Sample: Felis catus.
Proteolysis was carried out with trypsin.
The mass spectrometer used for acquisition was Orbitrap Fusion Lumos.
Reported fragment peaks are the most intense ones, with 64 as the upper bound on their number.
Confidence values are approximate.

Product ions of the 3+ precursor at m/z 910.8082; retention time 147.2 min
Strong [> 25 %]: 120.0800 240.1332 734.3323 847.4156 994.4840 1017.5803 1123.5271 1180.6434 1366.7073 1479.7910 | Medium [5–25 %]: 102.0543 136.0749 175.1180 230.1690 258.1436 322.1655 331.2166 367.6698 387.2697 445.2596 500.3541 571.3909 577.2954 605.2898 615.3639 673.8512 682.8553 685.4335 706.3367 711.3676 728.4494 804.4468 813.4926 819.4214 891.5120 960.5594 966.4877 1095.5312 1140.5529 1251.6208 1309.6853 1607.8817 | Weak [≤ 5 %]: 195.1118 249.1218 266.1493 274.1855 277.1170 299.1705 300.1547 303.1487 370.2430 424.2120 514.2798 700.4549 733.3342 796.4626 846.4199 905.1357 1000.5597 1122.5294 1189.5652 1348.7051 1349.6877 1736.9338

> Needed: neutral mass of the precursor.
Multiplying (m/z − 1.00728) by 3 gives a neutral mass of 2729.403 Da.

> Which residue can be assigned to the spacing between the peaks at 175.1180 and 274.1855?
For a gap of 99.0675, the match is valine (V), with residue mass 99.0684.

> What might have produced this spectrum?
1. TNC[Carbamidomethyl]ELFEK[TMT6plex]LGEYGFQNALLVR	99%

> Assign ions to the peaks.
102.0543 = immonium E; 120.0800 = immonium F; 136.0749 = immonium Y; 175.1180 = y1; 230.1690 = cleaved tag; 249.1218 = int(FE-CO); 274.1855 = y2; 277.1170 = int(FE); 299.1705 = int(NAL); 300.1547 = int(LGE); 370.2430 = y3-NH3; 387.2697 = y3; 500.3541 = y4; 571.3909 = y5; 673.8512 = b9-H2O^2+; 682.8553 = b9^2+; 685.4335 = y6; 711.3676 = b10^2+; 796.4626 = y7-NH3; 813.4926 = y7; 905.1357 = precursor-NH3^3+; 960.5594 = y8; 1000.5597 = y9-NH3; 1017.5803 = y9; 1180.6434 = y10; 1251.6208 = b8; 1309.6853 = y11; 1348.7051 = y12-H2O; 1349.6877 = y12-NH3; 1366.7073 = y12; 1479.7910 = y13

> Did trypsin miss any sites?
Missed cleavages: 1; C-terminal to K8.

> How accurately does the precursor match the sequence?
theoretical_mz=910.8089; error=-0.8 ppm.